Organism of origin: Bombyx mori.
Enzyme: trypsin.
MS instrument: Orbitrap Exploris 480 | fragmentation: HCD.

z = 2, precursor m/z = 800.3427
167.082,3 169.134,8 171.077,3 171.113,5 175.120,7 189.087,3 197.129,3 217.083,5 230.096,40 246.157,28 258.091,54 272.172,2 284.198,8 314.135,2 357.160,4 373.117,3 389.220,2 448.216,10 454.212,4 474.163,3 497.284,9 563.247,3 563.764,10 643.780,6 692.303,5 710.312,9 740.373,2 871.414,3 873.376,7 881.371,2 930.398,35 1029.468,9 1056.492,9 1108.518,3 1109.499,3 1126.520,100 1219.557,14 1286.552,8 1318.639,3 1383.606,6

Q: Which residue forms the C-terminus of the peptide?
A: R, that is, arginine.

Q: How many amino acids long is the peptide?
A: It has 14 residues.

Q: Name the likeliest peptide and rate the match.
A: TDPC(+57.02)PVGYFN(+0.98)SDAR
Estimated confidence: very high

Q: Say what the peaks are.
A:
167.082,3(?) 169.134,8(internal PV-CO) 171.077,3(?) 171.113,5(?) 175.120,7(y1) 189.087,3(a2) 197.129,3(internal PV) 217.083,5(b2) 230.096,40(internal PC(+57.02)-CO) 246.157,28(y2) 258.091,54(internal PC(+57.02)) 272.172,2(?) 284.198,8(?) 314.135,2(b3) 357.160,4(internal C(+57.02)PV) 373.117,3(internal DPC(+57.02)) 389.220,2(?) 448.216,10(y4) 454.212,4(internal PC(+57.02)PV) 474.163,3(b4) 497.284,9(?) 563.247,3(y5) 563.764,10(y10^2+) 643.780,6(y11^2+) 692.303,5(y12^2+) 710.312,9(y6) 740.373,2(?) 871.414,3(?) 873.376,7(y7) 881.371,2(?) 930.398,35(y8) 1029.468,9(y9) 1056.492,9(?) 1108.518,3(y10-H2O) 1109.499,3(y10-NH3) 1126.520,100(y10) 1219.557,14(?) 1286.552,8(y11) 1318.639,3(?) 1383.606,6(y12)

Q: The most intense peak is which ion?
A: Ion y10 is the peak at m/z 1126.520: the last 10 residues (PVGYFNSDAR), charge 1+.

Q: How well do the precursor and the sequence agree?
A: Referenced to the computed m/z of 800.3408, the error is +2.3 ppm.

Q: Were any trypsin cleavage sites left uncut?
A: Missed sites: 0.

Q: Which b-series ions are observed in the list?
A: b2, b3 and b4.